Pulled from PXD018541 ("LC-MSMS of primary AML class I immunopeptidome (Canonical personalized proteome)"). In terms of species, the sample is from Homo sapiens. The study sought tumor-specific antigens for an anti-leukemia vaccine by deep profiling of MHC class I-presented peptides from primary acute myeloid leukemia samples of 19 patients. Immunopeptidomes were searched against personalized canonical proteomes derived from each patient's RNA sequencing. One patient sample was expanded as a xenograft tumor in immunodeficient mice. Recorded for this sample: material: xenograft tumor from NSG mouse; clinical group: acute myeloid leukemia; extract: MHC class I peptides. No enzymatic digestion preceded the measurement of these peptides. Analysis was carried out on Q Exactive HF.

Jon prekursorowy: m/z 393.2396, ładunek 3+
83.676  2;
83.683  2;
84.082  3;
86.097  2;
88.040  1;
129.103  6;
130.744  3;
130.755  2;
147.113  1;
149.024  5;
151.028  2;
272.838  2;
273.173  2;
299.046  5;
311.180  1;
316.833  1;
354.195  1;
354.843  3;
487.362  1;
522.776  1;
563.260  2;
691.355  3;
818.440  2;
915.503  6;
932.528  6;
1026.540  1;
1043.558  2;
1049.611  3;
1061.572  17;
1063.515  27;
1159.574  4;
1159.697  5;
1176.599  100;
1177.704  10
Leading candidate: NRYEKIVKK
Est. probability: 90%
Modified residues: none | Chemical formula: C53H92N16O14 | Calculated monoisotopic mass: 1176.6979 Da | Precursor error: -0.8 ppm | Intensity explained: 12% | Cleavages seen: 3 of 8
Annotated peaks:
- y1, 147.11
- y4, 487.36
- b4, 563.26
- b5, 691.36
- y1-H2O, 129.10
- p, 1177.70
- immonium K-NH3, 84.08
- immonium L/I, 86.10